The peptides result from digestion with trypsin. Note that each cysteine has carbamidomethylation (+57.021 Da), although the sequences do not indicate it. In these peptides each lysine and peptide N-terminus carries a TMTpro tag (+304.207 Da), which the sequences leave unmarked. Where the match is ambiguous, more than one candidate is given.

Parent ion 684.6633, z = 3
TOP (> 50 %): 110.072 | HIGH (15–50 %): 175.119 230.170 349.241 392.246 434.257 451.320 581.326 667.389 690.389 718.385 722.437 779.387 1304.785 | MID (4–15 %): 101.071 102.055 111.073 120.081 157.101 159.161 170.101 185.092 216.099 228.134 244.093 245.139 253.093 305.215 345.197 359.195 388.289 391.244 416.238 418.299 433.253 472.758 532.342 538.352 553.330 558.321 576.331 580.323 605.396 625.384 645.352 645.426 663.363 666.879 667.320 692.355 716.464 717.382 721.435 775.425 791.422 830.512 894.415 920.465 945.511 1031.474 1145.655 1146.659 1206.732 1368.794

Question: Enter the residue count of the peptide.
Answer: Number of residues: 15.

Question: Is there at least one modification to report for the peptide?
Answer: No modifications to list.

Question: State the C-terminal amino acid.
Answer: Arginine, written R.

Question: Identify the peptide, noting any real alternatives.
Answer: SPSSQETHDSPFCLR (0.99)

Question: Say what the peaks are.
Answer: imm H 110.072; y6 779.387; b1 392.246; y1 175.119; whole tag 305.215; y5 692.355; y7 894.415; b3 576.331; y8 1031.474; imm Q 101.071; imm F 120.081; b4 663.363; imm E 102.055; b4-H2O 645.352; b5 791.422; b6 920.465; b3-H2O 558.321; imm H isotope 111.073